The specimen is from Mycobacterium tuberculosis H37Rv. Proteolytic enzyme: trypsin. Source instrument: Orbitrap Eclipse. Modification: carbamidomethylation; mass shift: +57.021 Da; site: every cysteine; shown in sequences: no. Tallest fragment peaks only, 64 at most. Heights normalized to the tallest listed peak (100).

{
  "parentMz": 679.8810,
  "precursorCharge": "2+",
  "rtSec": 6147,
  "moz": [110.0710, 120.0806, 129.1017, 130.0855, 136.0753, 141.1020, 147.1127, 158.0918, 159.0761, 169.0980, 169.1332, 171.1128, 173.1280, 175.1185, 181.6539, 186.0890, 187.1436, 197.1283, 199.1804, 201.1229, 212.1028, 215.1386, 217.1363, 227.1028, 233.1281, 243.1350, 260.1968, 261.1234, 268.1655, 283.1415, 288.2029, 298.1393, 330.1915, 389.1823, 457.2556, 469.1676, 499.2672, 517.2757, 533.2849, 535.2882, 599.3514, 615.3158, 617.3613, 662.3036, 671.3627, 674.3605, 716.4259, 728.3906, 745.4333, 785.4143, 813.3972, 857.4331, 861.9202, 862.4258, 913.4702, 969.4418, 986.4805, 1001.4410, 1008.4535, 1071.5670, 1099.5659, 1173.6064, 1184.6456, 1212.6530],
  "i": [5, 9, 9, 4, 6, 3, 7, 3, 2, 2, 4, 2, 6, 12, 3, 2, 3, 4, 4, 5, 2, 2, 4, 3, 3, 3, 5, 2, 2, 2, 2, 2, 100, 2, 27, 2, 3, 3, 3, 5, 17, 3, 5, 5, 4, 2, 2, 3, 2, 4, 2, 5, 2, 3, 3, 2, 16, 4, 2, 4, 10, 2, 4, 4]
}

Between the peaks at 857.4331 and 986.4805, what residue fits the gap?
The match is glutamate (E): gap 129.0474, residue mass 129.0426.

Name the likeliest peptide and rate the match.
RSIEELEELLK
Confidence in the match: 0.99

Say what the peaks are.
129.1017 y1-H2O, 130.0855 y1-NH3, 147.1127 y1, 260.1968 y2, 615.3158 b5, 671.3627 parent-NH3^2, 728.3906 b6, 857.4331 b7, 969.4418 b8-NH3, 986.4805 b8, 1071.5670 a9, 1099.5659 b9, 1184.6456 y10-H2O, 1212.6530 b10

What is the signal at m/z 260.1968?
The peak at m/z 260.1968 is assigned to y2, which represents the last 2 residues (LK), charge 1+.

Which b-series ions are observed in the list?
b5, b6, b7, b8, b9 and b10.

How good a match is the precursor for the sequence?
The calculated m/z equals 679.8799; accordingly, the error equals +1.6 ppm.